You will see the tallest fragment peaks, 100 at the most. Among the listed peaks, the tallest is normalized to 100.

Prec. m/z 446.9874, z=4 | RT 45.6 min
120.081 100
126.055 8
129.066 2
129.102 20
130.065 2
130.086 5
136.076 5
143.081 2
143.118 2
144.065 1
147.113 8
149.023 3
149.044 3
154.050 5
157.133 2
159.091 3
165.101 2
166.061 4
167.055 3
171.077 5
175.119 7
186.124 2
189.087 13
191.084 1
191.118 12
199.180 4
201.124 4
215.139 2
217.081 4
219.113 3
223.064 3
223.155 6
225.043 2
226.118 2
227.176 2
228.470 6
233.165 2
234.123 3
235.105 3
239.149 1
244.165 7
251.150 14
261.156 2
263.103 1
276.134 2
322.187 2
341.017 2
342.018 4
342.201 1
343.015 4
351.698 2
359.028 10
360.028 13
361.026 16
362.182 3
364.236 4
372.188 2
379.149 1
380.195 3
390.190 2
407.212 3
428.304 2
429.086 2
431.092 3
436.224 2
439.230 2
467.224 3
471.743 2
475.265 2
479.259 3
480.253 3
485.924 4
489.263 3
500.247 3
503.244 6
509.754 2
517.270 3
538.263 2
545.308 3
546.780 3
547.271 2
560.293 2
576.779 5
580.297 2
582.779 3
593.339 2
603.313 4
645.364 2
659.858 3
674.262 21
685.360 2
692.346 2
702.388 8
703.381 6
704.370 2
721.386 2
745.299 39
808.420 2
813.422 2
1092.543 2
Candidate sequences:
1. SELHLLDFQGKQQNK (almost certain)
Modified residues: none
Theoretical neutral mass: 1783.9217 Da
Precursor error: -0.7 ppm
Explained intensity: 42%
Protein: Probable U3 small nucleolar RNA-associated protein 11 (UTP11, Q9Y3A2)
Taxon: Homo sapiens
Observed mass: 1783.920 Da
Residues whose order the peaks leave open: S1-E2, F8-Q9
Fragment assignments: 120.081 imm F, 129.102 y1-H2O+, 130.086 y1-NH3+, 147.113 y1+, 189.087 a2+, 217.081 b2+, 261.156 y2+, 342.201 int(LLD), 351.698 y6++, 362.182 int(ELH-H2O), 364.236 int(LHL), 372.188 y3-NH3+, 380.195 int(ELH), 407.212 y7-NH3++, 439.230 a4+, 467.224 b4+, 479.259 int(HLLD), 485.924 y12+++, 489.263 y8++, 500.247 y4-NH3+, 517.270 y4+, 538.263 y9-NH3++, 546.780 y9++, 603.313 y10++, 645.364 y5+, 659.858 y11++, 685.360 y6-NH3+, 702.388 y6+, 808.420 b7+, 813.422 y7-NH3+, 1092.543 y9+

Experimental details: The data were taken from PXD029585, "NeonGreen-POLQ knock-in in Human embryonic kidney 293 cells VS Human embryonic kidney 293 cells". The sample under study is from Homo sapiens. Experimental condition: strain: HEK-293T; material: nuclear extract; extract: mNeonGreen-Trap immunoprecipitation. Protease used: trypsin. Fragmentation by HCD; spectra measured on Orbitrap Exploris 480.